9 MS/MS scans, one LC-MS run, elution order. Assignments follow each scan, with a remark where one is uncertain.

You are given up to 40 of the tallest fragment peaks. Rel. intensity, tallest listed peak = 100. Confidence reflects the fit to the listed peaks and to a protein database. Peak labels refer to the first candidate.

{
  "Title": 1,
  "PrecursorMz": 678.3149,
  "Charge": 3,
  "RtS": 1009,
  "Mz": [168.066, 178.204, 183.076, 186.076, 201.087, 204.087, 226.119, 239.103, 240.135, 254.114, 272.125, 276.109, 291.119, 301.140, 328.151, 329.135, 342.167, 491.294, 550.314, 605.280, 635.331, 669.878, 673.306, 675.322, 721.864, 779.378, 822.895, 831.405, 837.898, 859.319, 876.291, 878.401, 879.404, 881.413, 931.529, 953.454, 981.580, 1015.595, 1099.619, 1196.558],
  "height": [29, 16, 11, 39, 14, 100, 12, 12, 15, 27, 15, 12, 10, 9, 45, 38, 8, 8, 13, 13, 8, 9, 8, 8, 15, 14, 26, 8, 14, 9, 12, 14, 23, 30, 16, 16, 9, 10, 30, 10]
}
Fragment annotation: no assignments
Putative IDs: no confident match

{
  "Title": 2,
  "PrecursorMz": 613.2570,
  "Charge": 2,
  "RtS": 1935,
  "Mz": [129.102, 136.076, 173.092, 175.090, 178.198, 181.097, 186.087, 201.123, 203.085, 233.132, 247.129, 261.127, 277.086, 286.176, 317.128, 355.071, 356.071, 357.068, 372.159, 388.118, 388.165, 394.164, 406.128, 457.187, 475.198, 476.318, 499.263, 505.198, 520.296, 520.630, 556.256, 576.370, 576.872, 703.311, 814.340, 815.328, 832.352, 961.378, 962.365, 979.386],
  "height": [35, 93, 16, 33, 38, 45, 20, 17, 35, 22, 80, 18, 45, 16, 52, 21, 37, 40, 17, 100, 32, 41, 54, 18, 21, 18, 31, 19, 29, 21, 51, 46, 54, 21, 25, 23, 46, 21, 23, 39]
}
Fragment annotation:
247.13: y2
394.16: y3
203.09: b2
317.13: b3
388.17: b4
475.20: b5
703.31: b7
832.35: b8
979.39: b9
505.20: y4-H2O
457.19: b5-H2O
556.26: b6-H2O
814.34: b8-H2O
815.33: b8-NH3
961.38: b9-H2O
962.37: b9-NH3
175.09: a2
186.09: int. AN
233.13: int. M[Oxidation]L-CO
261.13: int. M[Oxidation]L
277.09: int. EM[Oxidation]
388.12: int. EEM[Oxidation]-H2O
406.13: int. EEM[Oxidation]
Putative IDs:
  MANASVEEM[Oxidation]LD	very strong
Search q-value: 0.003
Stretches of unproven order: M1-A2, V6-E7, L10-D11

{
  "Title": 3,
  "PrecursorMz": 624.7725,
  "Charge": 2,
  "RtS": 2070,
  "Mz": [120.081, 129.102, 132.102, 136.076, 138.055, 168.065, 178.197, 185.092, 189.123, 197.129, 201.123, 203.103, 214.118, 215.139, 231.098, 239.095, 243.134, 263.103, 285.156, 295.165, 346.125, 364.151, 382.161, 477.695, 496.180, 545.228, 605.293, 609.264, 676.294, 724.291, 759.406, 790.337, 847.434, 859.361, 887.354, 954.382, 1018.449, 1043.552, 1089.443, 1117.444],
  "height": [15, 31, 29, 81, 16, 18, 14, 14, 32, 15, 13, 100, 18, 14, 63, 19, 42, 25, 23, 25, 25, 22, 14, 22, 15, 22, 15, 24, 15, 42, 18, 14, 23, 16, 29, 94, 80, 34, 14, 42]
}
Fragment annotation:
132.10: y1
295.17: y2
676.29: y5
790.34: y6
1018.45: y8
231.10: b2
346.13: b3
954.38: b8
477.70: b8²⁺
1117.44: b9
203.10: a2
1089.44: a9
496.18: int. NHED
136.08: imm(Y)
Putative IDs:
  TEDINHEDYL	strong
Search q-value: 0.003
Stretches of unproven order: T1-E2, H6-D8

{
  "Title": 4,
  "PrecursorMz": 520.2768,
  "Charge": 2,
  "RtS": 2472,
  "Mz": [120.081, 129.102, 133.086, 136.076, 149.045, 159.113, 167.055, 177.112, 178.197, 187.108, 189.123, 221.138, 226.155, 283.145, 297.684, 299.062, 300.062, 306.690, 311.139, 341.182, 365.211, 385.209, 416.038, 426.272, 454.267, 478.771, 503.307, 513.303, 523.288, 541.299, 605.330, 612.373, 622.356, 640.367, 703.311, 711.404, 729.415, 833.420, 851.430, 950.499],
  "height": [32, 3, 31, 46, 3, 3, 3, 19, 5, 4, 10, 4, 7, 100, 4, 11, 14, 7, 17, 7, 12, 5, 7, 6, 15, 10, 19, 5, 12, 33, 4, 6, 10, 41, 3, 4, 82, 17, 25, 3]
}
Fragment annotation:
189.12: y2
729.42: y7
365.21: y7²⁺
311.14: b2
851.43: b7
950.50: b8
711.40: y7-H2O
833.42: b7-H2O
283.15: a2
159.11: int. SV-CO
187.11: int. SV
226.16: int. PK
341.18: int. PKD
454.27: int. PKDI
541.30: int. PKDIS
640.37: int. PKDISV
120.08: imm(F)
136.08: imm(Y)
Putative IDs:
  FYPKDISVA	moderate

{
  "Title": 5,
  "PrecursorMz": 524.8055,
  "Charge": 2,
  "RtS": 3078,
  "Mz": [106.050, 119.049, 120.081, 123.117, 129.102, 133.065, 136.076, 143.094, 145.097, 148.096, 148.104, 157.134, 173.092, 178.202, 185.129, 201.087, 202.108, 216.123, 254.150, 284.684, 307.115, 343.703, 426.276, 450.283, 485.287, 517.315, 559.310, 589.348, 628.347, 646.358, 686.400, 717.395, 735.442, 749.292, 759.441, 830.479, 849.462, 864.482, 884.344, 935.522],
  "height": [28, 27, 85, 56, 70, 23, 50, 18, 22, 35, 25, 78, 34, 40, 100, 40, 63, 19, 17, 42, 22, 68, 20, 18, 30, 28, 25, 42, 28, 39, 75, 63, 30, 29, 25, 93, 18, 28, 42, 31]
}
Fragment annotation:
106.05: y1
735.44: y7
864.48: y8
935.52: y9
185.13: b2
717.40: b7
830.48: b8
157.13: a2
120.08: imm(F)
Putative IDs:
  IAEGFAKIIS	very strong
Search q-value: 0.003
Stretches of unproven order: G4-K7

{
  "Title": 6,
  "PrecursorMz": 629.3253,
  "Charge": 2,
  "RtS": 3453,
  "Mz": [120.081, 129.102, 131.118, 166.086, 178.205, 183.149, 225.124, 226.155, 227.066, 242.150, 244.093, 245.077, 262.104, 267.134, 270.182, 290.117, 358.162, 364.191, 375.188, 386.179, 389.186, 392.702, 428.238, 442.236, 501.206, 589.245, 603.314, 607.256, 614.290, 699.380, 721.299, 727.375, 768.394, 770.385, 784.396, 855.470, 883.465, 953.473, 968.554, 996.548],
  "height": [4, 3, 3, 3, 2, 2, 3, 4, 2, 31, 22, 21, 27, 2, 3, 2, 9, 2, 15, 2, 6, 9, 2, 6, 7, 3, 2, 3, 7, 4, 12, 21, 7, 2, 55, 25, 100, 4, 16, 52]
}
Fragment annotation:
262.10: y2
375.19: y3
386.18: b3
501.21: b4
614.29: b5
727.38: b6
364.19: b6²⁺
784.40: b7
392.70: b7²⁺
883.47: b8
442.24: b8²⁺
996.55: b9
244.09: y2-H2O
245.08: y2-NH3
358.16: y3-NH3
699.38: a6
855.47: a8
968.55: a9
242.15: int. LQ
270.18: int. LGV
Putative IDs:
  RNDDLLGVLQD	very strong
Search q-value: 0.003
Stretches of unproven order: R1-D3, Q10-D11

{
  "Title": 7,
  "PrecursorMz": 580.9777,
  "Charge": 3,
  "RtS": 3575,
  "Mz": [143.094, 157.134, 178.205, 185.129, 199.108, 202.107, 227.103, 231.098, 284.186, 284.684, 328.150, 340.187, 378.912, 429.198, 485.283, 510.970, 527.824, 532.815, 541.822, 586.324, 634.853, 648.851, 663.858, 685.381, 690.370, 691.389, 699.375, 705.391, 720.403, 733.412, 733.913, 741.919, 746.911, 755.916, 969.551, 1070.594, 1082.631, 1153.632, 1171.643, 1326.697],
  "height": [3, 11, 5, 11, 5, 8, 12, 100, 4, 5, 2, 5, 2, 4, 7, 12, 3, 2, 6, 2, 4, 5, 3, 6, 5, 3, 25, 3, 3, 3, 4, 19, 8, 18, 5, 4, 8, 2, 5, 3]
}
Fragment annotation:
231.10: y2
185.13: b2
429.20: b4
1070.59: b9
1171.64: b10
586.32: b10²⁺
634.85: b11²⁺
699.38: b12²⁺
755.92: b13²⁺
1153.63: b10-H2O
690.37: b12-H2O²⁺
746.91: b13-H2O²⁺
157.13: a2
199.11: int. TP
227.10: int. PE
328.15: int. TPE
340.19: int. PEI
Putative IDs:
  ALEDPRKFLTPEIPD	very strong
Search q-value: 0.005
Stretches of unproven order: A1-L2, E3-D4, P5-L9, P14-D15

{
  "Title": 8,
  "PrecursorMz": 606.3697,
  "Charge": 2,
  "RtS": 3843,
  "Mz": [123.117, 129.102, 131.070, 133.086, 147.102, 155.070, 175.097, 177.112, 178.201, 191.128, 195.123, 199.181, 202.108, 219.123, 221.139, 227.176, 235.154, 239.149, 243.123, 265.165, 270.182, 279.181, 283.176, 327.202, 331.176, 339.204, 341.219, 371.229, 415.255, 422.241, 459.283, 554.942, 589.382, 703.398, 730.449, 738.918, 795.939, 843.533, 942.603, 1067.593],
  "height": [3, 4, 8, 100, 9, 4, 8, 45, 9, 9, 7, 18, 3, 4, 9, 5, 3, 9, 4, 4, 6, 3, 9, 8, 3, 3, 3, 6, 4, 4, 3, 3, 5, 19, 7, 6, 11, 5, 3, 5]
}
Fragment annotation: no assignments
Putative IDs: unassigned

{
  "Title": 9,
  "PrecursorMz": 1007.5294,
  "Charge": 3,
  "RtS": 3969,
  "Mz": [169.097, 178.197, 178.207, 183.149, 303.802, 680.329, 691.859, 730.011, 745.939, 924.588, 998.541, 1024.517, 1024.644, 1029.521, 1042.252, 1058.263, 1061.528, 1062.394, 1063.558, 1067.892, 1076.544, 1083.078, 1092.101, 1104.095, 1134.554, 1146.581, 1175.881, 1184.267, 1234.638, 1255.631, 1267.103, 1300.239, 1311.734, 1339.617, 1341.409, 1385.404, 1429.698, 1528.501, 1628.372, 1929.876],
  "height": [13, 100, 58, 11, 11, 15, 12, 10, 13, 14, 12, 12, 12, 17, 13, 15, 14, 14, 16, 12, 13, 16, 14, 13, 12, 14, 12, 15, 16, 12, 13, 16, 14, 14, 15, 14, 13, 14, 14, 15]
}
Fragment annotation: no assignments
Putative IDs: unassigned

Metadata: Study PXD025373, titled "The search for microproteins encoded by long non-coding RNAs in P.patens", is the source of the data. Sample from Physcomitrium patens. Sample details: material: gametophore; extract: endogenous peptides. The experiment did not involve protease digestion of the sample. Instrument: Q Exactive HF; fragmentation: HCD.